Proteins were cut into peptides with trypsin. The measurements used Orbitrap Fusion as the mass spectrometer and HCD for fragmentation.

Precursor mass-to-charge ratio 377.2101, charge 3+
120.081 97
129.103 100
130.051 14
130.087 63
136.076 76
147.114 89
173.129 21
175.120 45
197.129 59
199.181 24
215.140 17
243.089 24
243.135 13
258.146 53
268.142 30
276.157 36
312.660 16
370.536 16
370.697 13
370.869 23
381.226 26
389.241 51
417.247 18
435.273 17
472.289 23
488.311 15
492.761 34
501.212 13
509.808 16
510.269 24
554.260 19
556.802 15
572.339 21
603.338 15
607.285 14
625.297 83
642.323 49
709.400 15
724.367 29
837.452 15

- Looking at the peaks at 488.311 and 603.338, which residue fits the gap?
  With a residue mass of 115.027, aspartate (D) matches the gap of 115.027.

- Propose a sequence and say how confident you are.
  QRLEDVLEK [confident, 99%]

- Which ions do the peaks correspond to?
  129.103  y1-H2O
130.087  y1-NH3
147.114  y1
215.140  LE-CO internal
243.135  LE internal
258.146  y2-H2O
268.142  b2-NH3
276.157  y2
312.660  b5-H2O++
381.226  b3-NH3
389.241  y3
488.311  y4
510.269  b4-NH3
603.338  y5
625.297  b5-NH3
642.323  b5
724.367  b6-NH3
837.452  b7-NH3

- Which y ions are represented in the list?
  y1, y2, y3, y4 and y5.

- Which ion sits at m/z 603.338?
  Ion y5 is the peak at m/z 603.338: the last 5 residues (DVLEK), charge 1+.